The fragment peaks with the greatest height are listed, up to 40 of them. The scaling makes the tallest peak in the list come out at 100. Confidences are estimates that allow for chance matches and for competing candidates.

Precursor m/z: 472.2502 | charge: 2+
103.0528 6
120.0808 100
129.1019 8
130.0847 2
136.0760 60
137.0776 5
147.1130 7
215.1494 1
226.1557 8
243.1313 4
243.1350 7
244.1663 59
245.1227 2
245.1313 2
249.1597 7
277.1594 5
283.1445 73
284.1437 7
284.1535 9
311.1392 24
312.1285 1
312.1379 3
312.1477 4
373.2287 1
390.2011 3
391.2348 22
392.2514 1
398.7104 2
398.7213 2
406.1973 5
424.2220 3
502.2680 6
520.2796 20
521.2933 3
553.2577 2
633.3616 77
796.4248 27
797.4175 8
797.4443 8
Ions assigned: 120.0808 [Imm-F], 633.3616 [y5], 283.1445 [a2], 136.0760 [Imm-Y], 244.1663 [y2], 796.4248 [y6], 311.1392 [b2], 391.2348 [y3], 520.2796 [y4], 226.1557 [y2-H2O], 797.4175 [y6 13C], 129.1019 [y1-H2O], 284.1437 [a2 13C], 147.1130 [y1], 249.1597 [YI-CO internal], 243.1350 [IE internal], 502.2680 [y4-H2O], 277.1594 [YI internal], 406.1973 [YIE internal], 137.0776 [Imm-Y 13C], 312.1477 [b2 13C], 424.2220 [b3], 312.1379 [b2 13C], 390.2011 [y6-NH3^2], 245.1313 [FP internal], 130.0847 [y1-NH3], 373.2287 [y3-H2O]
Hits:
1. FYIEFPK	near certain
Modified residues: none | Formula: C49H66N8O11 | Calculated monoisotopic mass: 942.4851 Da | Mass error: +0.8 ppm | Matched intensity: 93% | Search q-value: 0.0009 | Residues the ladder does not order: none

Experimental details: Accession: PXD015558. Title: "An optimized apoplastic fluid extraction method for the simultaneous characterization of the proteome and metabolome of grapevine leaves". Organism(s): Vitis vinifera. Sample conditions: material: leaf apoplastic fluid; extract: apoplastic proteins, methanol/ammonium acetate precipitated, in-gel trypsin digest. Proteolytic enzyme: trypsin. Mass spectrometer: TripleTOF 6600.